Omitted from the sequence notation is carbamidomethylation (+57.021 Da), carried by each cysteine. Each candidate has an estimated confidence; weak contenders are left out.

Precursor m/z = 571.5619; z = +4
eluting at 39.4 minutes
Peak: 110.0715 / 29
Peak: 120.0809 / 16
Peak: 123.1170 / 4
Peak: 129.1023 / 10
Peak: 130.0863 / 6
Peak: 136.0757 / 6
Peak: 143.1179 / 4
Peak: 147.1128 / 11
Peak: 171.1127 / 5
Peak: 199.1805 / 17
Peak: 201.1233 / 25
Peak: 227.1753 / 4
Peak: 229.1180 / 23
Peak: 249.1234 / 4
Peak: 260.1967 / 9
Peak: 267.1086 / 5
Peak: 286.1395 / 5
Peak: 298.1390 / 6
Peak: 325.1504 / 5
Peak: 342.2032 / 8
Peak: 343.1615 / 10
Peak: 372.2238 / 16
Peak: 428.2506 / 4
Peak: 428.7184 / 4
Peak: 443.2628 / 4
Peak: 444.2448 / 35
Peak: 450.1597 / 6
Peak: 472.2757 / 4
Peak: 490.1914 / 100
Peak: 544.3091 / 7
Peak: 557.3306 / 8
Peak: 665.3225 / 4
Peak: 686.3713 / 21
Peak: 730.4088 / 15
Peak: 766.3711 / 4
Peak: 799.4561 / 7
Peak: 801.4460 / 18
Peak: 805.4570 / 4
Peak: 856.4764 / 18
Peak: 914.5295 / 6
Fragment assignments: 110.0715 imm H; 129.1023 y1-H2O; 130.0863 y1-NH3; 147.1128 y1; 260.1967 y2; 267.1086 b2; 428.7184 b7^2; 472.2757 y4; 805.4570 y7
Leading candidate: HELELPHLTSALHPVHPDIK, probable
Modified residues: none
Molecular formula: C104H163N29O29
Calculated mass: 2282.2172 Da
Precursor mass error: +0.6 ppm
Share of listed intensity explained: 16%
Protein's organism: Homo sapiens
Residues whose order the peaks leave open: H1-E2, L3-H7, L8-H13, P14-H16, P17-D18
Probable co-eluting peptide: DLLASVTAPQK [z=2] - 229.1180 b2; 342.2032 b3; 372.2238 y3; 443.2628 y4; 544.3091 y5; 730.4088 y7; 801.4460 y8; 914.5295 y9

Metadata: Sample source (organism): Homo sapiens. The sample: strain: HEK293T; material: cells; genotype: overexpression of Flag-CaMKK2; treatment: pull-down with bait Flag-CaMKK2; extract: anti-Flag immunoprecipitate. Proteolysis was carried out with trypsin. Run on Q Exactive, fragmented with HCD.